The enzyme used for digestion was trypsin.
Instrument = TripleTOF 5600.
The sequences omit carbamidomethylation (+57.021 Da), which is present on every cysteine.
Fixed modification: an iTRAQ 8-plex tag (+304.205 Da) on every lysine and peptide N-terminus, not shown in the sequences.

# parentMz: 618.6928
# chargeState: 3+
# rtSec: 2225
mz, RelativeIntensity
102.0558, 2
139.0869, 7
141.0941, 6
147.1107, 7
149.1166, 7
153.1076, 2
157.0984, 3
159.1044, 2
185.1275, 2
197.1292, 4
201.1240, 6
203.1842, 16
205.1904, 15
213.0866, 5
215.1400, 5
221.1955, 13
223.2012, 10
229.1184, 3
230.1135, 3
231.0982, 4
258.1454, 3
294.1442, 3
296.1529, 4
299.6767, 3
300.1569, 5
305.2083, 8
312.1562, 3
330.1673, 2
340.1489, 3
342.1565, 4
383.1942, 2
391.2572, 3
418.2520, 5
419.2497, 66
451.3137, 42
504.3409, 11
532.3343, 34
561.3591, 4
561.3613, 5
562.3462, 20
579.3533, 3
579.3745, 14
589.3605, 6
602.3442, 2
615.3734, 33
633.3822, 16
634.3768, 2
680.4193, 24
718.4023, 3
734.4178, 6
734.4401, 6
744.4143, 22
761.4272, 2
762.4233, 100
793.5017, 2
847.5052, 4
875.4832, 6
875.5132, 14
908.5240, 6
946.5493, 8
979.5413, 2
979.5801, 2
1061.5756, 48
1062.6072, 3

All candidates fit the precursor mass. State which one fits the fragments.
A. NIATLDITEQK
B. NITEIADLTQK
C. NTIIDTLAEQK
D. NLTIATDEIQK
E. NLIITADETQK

The answer is NITEIADLTQK, option B. Matched b and y ion counts: 4 for A, 13 for B, 4 for C, 5 for D and 5 for E.

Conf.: 0.99
Identified fragments: 185.1275 (int(IA)), 229.1184 (int(DL)), 230.1135 (int(TQ)), 305.2083 (whole tag), 391.2572 (a1), 419.2497 (b1), 451.3137 (y1), 504.3409 (a2), 532.3343 (b2), 561.3613 (y2-H2O), 562.3462 (y2-NH3), 579.3745 (y2), 602.3442 (y8-H2O++), 615.3734 (b3-H2O), 633.3822 (b3), 680.4193 (y3), 718.4023 (y10++), 744.4143 (b4-H2O), 762.4233 (b4), 793.5017 (y4), 875.5132 (b5), 908.5240 (y5), 946.5493 (b6), 979.5801 (y6), 1061.5756 (b7)